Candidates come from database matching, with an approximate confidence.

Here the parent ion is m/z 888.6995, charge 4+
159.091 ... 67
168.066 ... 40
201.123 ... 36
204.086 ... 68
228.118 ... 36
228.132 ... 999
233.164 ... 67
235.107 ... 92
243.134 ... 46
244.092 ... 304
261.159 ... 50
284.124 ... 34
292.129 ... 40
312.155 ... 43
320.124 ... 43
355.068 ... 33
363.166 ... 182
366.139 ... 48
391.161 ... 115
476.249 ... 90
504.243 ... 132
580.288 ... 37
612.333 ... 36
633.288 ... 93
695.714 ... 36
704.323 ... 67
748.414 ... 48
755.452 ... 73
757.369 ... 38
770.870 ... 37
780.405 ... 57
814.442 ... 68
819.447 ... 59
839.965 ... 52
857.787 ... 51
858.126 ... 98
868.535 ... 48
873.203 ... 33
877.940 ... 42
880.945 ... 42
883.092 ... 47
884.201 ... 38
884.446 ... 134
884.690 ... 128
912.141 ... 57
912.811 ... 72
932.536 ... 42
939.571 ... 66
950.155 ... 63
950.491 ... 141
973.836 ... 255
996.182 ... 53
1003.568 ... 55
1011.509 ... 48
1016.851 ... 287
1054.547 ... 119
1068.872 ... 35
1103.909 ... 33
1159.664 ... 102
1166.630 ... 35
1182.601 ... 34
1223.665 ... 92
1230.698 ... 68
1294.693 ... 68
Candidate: AGDFLEANYMNLQRSYTVAIAGYALAQM(+15.99)GRLK
Confidence: 99%
Modifications: oxidation on M28
Theoretical neutral mass: 3550.7701 Da
Residues the ladder does not order: A1-D3, M10-Q13, R14-Y16, T17-I20, Q27-K32
Ions assigned: 748.41: y_6, 819.45: y_7, 932.54: y_8, 1003.57: y_9, 1166.63: y_10, 1223.67: y_11, 612.33: y_11++, 1294.69: y_12, 839.97: y_16++, 695.71: y_19+++, 857.79: y_23+++, 912.14: y_24+++, 950.16: y_25+++, 973.84: y_26+++, 1016.85: y_27+++, 1054.55: y_28+++, 244.09: b_3, 391.16: b_4, 504.24: b_5, 633.29: b_6, 704.32: b_7, 755.45: y_7-CH4SO, 868.54: y_8-CH4SO, 939.57: y_9-CH4SO, 1159.66: y_11-CH4SO, 1230.70: y_12-CH4SO, 363.17: a_4, 476.25: a_5, 884.20: precursor-H2O++++, 884.45: precursor-NH3++++, 292.13: internal AGY, 320.12: internal GDF, 858.13: y_23+++ isotope, 884.69: precursor-NH3++++ isotope, 950.49: y_25+++ isotope

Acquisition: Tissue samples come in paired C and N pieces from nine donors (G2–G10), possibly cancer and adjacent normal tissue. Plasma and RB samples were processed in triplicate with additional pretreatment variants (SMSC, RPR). Experimental condition: material: serum. Digestion enzyme: trypsin. Fragmentation by HCD.